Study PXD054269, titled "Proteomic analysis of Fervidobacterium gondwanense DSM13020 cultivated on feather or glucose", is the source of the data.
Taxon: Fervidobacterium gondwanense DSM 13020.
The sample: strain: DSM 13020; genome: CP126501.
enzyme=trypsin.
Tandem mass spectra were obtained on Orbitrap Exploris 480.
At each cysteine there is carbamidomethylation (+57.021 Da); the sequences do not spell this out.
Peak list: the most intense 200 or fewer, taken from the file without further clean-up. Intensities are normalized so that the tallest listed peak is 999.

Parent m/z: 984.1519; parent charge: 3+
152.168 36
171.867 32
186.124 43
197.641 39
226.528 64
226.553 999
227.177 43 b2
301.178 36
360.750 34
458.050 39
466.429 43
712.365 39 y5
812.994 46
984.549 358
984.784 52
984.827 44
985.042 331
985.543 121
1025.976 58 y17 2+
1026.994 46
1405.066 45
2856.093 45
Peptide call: LLQQNGFVSMEETASNFDKVFYINR
Conf.: 60%